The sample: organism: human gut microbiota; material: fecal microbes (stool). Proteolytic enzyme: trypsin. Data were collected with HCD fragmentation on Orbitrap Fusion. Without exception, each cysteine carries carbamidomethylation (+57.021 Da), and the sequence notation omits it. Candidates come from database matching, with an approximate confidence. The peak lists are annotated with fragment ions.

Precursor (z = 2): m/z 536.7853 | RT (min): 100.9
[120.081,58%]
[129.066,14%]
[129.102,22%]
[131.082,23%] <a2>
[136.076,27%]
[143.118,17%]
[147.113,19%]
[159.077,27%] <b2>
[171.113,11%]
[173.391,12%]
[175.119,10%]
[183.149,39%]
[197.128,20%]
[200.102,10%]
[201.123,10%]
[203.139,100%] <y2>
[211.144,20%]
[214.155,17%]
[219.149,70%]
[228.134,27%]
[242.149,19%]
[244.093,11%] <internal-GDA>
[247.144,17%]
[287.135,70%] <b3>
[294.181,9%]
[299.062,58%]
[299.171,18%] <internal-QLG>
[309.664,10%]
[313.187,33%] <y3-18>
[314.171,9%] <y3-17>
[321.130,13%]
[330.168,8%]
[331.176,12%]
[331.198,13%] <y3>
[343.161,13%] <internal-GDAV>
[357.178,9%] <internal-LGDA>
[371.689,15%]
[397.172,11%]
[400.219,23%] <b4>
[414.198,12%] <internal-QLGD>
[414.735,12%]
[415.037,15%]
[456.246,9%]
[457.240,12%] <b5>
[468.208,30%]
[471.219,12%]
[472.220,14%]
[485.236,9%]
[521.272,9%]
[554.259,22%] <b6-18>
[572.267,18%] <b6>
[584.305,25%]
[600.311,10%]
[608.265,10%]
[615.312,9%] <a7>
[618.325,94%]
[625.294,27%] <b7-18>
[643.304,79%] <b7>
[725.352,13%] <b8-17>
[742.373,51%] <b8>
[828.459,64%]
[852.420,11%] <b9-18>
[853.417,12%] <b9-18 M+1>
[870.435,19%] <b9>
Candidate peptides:
  SAQLGDAVQLA: very strong, 99%
Precursor error: +0.0 ppm | Cleavages seen: 8 of 10 | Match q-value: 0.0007 | Observed mass: 1071.556 Da | Peptide ends: one end was not made by the enzyme